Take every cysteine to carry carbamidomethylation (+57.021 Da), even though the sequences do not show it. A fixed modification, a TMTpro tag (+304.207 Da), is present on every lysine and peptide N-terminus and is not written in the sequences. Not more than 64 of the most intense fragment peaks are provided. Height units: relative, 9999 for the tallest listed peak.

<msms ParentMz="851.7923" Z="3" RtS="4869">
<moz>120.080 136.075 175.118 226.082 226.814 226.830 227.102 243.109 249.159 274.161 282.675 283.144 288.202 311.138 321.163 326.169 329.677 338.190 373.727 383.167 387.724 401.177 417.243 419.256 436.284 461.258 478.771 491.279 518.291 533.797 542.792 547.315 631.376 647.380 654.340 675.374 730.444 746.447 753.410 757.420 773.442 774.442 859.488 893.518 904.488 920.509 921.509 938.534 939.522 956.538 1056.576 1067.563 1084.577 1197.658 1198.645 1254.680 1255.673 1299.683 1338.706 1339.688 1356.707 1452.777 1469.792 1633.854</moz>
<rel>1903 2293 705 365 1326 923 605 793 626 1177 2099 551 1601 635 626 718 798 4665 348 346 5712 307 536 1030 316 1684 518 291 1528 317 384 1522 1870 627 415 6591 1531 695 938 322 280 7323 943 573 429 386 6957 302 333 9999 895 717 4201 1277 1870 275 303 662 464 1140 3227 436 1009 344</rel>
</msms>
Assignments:
175.118 y1 +R
288.202 y2 +I
417.243 y3 +E
518.291 y4 +T
631.376 y5 +L
730.444 y6 +V
859.488 y7 +E
956.538 y8 +P
478.771 y8²⁺
1198.645 y10 +NQ
1299.683 y11 +T
1356.707 y12 +G
419.256 b1 +N
547.315 b2 +Q
675.374 b3 +Q
774.442 b4 +V
921.509 b5 +F
1084.577 b6 +Y
1197.658 b7 +I
1254.680 b8 +G
938.534 y8-H2O
533.797 y9-H2O²⁺
1339.688 y12-NH3
1452.777 y13-NH3
757.420 b4-NH3
904.488 b5-NH3
1338.706 b9-NH3
647.380 a3
746.447 a4
893.518 a5
1056.576 a6
227.102 internal PE
243.109 internal NQ
283.144 internal FY-CO
311.138 internal FY
326.169 internal PEV
401.177 internal GTNQ
120.080 immonium F
136.075 immonium Y
1255.673 b8+i
Best hit: NQQVFYIGTNQPEVLTEIR [almost certain, 99%]
Modified residues: only the fixed ones
Chemical formula: C108[13C]7H182N28[15N]2O35
Monoisotopic mass: 2552.3559 Da
Share of listed intensity explained: 72%
Backbone bonds with an ion: 17 of 18
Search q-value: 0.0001
Precursor neutral mass: 2552.355 Da
Order not shown by the fragments: N10-Q11

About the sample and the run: The sample was digested using trypsin. Spectra were acquired on Orbitrap Fusion Lumos.